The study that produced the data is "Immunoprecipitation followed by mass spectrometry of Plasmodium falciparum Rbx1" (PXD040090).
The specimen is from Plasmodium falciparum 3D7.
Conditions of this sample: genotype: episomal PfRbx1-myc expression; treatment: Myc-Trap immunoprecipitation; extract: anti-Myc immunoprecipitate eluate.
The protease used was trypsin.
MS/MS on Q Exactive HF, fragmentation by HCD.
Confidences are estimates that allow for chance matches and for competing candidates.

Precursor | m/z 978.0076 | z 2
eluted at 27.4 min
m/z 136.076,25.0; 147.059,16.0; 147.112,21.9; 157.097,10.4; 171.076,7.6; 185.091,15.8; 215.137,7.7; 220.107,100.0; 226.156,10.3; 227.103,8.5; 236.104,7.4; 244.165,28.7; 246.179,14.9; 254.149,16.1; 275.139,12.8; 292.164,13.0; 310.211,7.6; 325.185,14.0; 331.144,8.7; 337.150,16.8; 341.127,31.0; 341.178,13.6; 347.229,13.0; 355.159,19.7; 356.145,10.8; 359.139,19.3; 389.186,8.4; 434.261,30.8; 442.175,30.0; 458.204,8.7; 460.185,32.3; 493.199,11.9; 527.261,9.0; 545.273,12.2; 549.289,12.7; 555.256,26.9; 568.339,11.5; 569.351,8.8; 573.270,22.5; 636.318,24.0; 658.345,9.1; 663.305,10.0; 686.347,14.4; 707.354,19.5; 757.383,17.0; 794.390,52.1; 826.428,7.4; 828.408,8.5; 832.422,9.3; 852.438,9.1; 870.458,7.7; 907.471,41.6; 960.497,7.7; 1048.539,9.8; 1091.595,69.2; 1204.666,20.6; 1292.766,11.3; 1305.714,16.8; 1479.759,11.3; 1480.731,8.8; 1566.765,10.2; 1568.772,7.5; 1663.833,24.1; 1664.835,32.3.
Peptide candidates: {"YKPSC(+71.04)TILALSASDSTVK": 0.90}
Chemical formula: C85H143N21O29S
Monoisotopic mass: 1954.0081 Da
Intensity explained: 53%
Protein match: Pyruvate kinase (PF3D7_0626800, C6KTA4)
Position in protein: 429-446
Residues whose order the peaks leave open: Y1-K2, P3-S4, L8-A9
Annotation: 136.076 -> Y immonium, 147.112 -> y1, 246.179 -> y2, 275.139 -> b2-NH3, 292.164 -> b2, 341.127 -> int(PSC(+71.04)-H2O), 347.229 -> y3, 359.139 -> int(PSC(+71.04)), 389.186 -> int(C(+71.04)TI), 434.261 -> y4, 460.185 -> int(PSC(+71.04)T), 549.289 -> y5, 573.270 -> int(PSC(+71.04)TI), 636.318 -> y6, 686.347 -> int(PSC(+71.04)TIL), 707.354 -> y7, 794.390 -> y8, 832.422 -> y16^2, 907.471 -> y9, 960.497 -> b8-NH3, 1048.539 -> b9, 1091.595 -> y11, 1204.666 -> y12, 1305.714 -> y13, 1479.759 -> y14, 1663.833 -> y16, 1664.835 -> y16 isotope